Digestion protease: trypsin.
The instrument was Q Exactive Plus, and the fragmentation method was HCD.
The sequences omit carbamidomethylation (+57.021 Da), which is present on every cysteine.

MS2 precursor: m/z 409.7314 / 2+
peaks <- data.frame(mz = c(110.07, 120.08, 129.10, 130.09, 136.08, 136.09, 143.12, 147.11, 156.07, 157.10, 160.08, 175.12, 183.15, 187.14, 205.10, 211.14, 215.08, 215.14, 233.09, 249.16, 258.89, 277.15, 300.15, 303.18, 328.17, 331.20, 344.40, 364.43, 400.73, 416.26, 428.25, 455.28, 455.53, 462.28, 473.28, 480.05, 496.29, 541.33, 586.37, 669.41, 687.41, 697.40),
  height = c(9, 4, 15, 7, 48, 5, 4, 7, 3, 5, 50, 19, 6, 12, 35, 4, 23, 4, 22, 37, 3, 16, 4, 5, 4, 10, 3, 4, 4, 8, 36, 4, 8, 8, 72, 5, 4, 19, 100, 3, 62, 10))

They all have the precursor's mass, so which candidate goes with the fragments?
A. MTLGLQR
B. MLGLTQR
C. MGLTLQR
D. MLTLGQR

A - MTLGLQR.

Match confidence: 0.99
Fragment assignments:
175.12,y1
187.14,internal-TL-CO
205.10,a2
215.08,b2-H2O
215.14,internal-TL
233.09,b2
303.18,y2
328.17,b3-H2O
400.73,precursor-H2O²⁺
416.26,y3
473.28,y4
586.37,y5
687.41,y6